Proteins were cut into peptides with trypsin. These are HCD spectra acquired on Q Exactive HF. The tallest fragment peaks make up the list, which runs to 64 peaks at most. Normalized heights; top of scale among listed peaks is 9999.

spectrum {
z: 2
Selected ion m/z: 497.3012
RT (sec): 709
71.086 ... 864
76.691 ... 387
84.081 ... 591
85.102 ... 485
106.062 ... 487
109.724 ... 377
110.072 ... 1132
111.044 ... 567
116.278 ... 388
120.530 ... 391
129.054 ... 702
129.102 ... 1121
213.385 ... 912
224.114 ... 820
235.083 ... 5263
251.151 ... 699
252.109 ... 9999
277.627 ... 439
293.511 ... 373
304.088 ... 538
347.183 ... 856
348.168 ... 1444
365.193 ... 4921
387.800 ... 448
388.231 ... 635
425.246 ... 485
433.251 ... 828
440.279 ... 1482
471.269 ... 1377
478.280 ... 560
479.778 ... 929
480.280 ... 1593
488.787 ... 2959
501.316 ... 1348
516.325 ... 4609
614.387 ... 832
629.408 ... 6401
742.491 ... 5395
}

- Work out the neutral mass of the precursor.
  992.588 Da, where the mass equals 2 times (m/z − 1.00728).

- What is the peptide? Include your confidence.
  1) NHLLGGVRK [99%]

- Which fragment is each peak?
  84.08 = K-NH3 immonium, 110.07 = H immonium, 129.10 = y1-H2O, 224.11 = a2, 235.08 = b2-NH3, 251.15 = internal HL, 252.11 = b2, 347.18 = b3-H2O, 348.17 = b3-NH3, 365.19 = b3, 440.28 = y8++, 478.28 = b4, 488.79 = parent-NH3++, 516.33 = y5, 629.41 = y6, 742.49 = y7